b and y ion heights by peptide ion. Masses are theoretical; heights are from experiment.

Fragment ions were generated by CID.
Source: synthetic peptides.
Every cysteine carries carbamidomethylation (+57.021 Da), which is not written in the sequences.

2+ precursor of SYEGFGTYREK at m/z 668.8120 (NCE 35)
251.103 24 b2
276.155 3 y2
377.198 5 y6^2+
380.145 7 b3
432.257 12 y3
437.167 8 b4
450.732 14 y7^2+
479.243 60 y8^2+
531.238 1 b9^2+
543.764 71 y9^2+
584.235 5 b5
595.320 29 y4
625.296 32 y10^2+
641.257 33 b6
696.367 21 y5
742.304 2 b7
753.389 100 y6
900.457 30 y7
905.368 1 b8
957.479 87 y8
1061.469 15 b9
1086.521 30 y9
1190.511 21 b10
1249.585 1 y10

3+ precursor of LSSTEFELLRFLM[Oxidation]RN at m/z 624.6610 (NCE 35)
201.123 3 b2
275.144 1 y4^2+
288.155 1 b3
289.162 1 y2
348.679 1 y5^2+
389.203 1 b4
426.729 2 y6^2+
436.197 1 y3
483.271 2 y7^2+
518.246 1 b5
539.813 3 y8^2+
549.281 1 y4
588.817 1 b10^2+
604.334 4 y9^2+
662.351 1 b11^2+
665.314 1 b6
677.869 11 y10^2+
696.350 2 y5
718.893 1 b12^2+
742.390 12 y11^2+
792.914 13 y12^2+
794.357 2 b7
836.430 100 y13^2+
870.461 1 b14^2+
879.946 38 y14^2+
907.441 1 b8
965.535 1 y7
1020.525 1 b9
1176.626 1 b10
1323.694 1 b11
1483.773 1 y11

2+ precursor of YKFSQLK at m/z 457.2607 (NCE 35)
147.113 2 y1
260.197 2 y2
292.166 20 b2
375.729 12 y6^2+
384.208 1 b6^2+
388.255 1 y3
439.234 8 b3
475.287 10 y4
526.266 1 b4
622.356 100 y5
654.325 1 b5
750.451 4 y6
767.409 5 b6

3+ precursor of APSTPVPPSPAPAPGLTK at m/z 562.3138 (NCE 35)
169.097 3 b2
181.126 1 y3^2+
248.160 1 y2
256.129 2 b3
258.163 1 y5^2+
342.208 69 y7^2+
357.177 13 b4
361.245 1 y3
377.727 1 y8^2+
418.266 2 y4
426.253 38 y9^2+
454.230 1 b5
469.769 1 y10^2+
515.319 11 y5
518.295 3 y11^2+
553.298 64 b6
586.356 3 y6
616.356 1 y13^2+
650.351 2 b7
683.409 100 y7
715.406 1 y15^2+
747.404 1 b8
754.446 17 y8
758.922 1 y16^2+
834.436 22 b9
851.499 6 y9
931.488 1 b10
938.531 1 y10
1002.525 13 b11
1035.583 1 y11
1170.615 1 b13

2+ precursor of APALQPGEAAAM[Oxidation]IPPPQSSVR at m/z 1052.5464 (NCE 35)
353.218 1 b4
361.219 1 y3
448.251 3 y4
481.277 7 b5
564.298 1 y10^2+
576.310 1 y5
578.330 1 b6
599.816 1 y11^2+
635.335 1 y12^2+
635.351 1 b7
670.853 1 y13^2+
673.363 1 y6
735.375 1 y14^2+
763.885 1 y15^2+
764.394 3 b8
770.416 9 y7
812.412 11 y16^2+
835.431 3 b9
867.468 100 y8
876.441 1 y17^2+
906.468 9 b10
932.983 1 y18^2+
968.501 1 y19^2+
977.505 3 b11
980.552 6 y9
1017.028 4 y20^2+
1124.541 5 b12
1127.588 4 y10
1198.625 7 y11
1237.625 51 b13
1269.662 5 y12
1334.677 5 b14
1340.699 5 y13
1431.730 1 b15
1469.742 1 y14
1526.763 1 y15
1528.783 1 b16
1623.816 27 y16
1656.841 1 b17
1743.873 1 b18
1751.875 1 y17
1830.906 1 b19
1864.959 1 y18
1929.974 1 b20
1935.996 1 y19

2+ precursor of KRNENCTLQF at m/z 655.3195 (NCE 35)
285.203 2 b2
294.145 14 y2
321.670 1 b5^2+
401.685 7 b6^2+
407.229 2 y3
452.209 2 b7^2+
508.277 44 y4
528.289 15 b4
572.780 100 b9^2+
591.272 40 y9^2+
642.332 18 b5
668.307 1 y5
782.350 4 y6
802.362 2 b6
903.410 1 b7
911.393 2 y7
1016.494 30 b8
1144.553 4 b9
1181.537 3 y9

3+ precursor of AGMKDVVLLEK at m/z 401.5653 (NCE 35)
129.066 2 b2
147.113 1 y1
194.604 1 b4^2+
195.123 2 y3^2+
251.665 34 y4^2+
260.106 1 b3
276.155 6 y2
301.200 17 y5^2+
301.652 8 b6^2+
351.186 36 b7^2+
388.201 2 b4
389.239 40 y3
407.728 4 b8^2+
464.270 7 b9^2+
472.295 1 y8^2+
502.324 100 y4
503.228 27 b5
528.792 4 b10^2+
537.815 4 y9^2+
566.326 7 y10^2+
601.392 6 y5
602.297 44 b6
700.460 1 y6
701.365 31 b7
814.449 3 b8
815.487 1 y7

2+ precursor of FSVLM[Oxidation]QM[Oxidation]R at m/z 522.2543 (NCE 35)
175.119 5 y1
235.108 17 b2
299.128 3 y4^2+
322.154 9 y2
334.176 16 b3
355.670 13 y5^2+
405.204 71 y6^2+
447.260 70 b4
448.720 19 y7^2+
450.213 35 y3
594.296 7 b5
597.248 81 y4
710.332 100 y5
722.354 3 b6
809.401 36 y6
869.390 5 b7
896.433 7 y7

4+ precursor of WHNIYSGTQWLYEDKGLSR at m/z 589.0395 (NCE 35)
175.119 1 y1
187.455 1 y5^3+
188.121 1 y3^2+
225.798 1 y6^3+
262.151 5 y2
268.812 1 y7^3+
276.140 4 b4^2+
280.679 3 y5^2+
323.166 1 y8^3+
324.146 11 b2
338.193 15 y6^2+
357.672 23 b5^2+
360.861 3 y9^3+
375.235 2 y3
401.188 11 b6^2+
402.714 8 y7^2+
422.887 10 y10^3+
429.698 5 b7^2+
432.257 9 y4
438.188 4 b3
465.574 13 y11^3+
480.222 14 b8^2+
484.246 35 y8^2+
499.256 11 y12^3+
518.263 22 y13^3+
540.788 67 y9^2+
544.251 32 b9^2+
547.274 26 y14^3+
551.273 35 b4
560.352 14 y5
601.628 4 y15^3+
633.828 100 y10^2+
637.291 13 b10^2+
639.323 5 y16^3+
641.300 8 b15^3+
660.308 9 b16^3+
677.337 6 y17^3+
693.833 9 b11^2+
697.857 45 y11^2+
698.002 45 b17^3+
714.336 22 b5
727.013 5 b18^3+
748.381 14 y12^2+
775.365 14 b12^2+
776.891 25 y13^2+
801.368 8 b6
804.421 3 y7
820.407 77 y14^2+
839.886 2 b13^2+
858.389 3 b7
897.400 1 b14^2+
901.939 3 y15^2+
958.481 1 y16^2+
959.437 4 b8
961.447 1 b15^2+
967.484 1 y8
989.958 1 b16^2+
1015.503 1 y17^2+
1046.500 3 b17^2+
1080.568 1 y9
1084.032 1 y18^2+
1087.496 2 b9
1090.016 1 b18^2+
1266.648 1 y10
1273.575 1 b10

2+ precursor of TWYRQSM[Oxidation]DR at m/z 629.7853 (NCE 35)
175.119 1 y1
288.134 20 b2
290.146 4 y2
304.153 1 b4^2+
326.640 1 y5^2+
368.182 1 b5^2+
411.698 2 b6^2+
437.181 3 y3
451.198 4 b3
486.222 5 y7^2+
524.213 9 y4
542.729 2 b8^2+
579.261 8 y8^2+
607.299 100 b4
652.272 12 y5
735.357 10 b5
808.373 1 y6
822.389 6 b6
969.425 7 b7
971.436 1 y7
1084.452 79 b8

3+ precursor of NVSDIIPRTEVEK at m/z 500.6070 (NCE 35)
147.113 1 y1
188.116 1 y3^2+
214.119 7 b2
252.637 1 y4^2+
276.155 1 y2
301.151 1 b3
303.161 1 y5^2+
375.224 1 y3
381.211 1 y6^2+
416.178 1 b4
429.738 2 y7^2+
486.280 3 y8^2+
504.266 1 y4
529.262 1 b5
542.822 1 y9^2+
600.335 5 y10^2+
605.314 1 y5
642.346 1 b6
643.851 100 y11^2+
677.354 1 b12^2+
693.385 2 y12^2+
739.398 1 b7
858.468 1 y7
1224.658 1 b11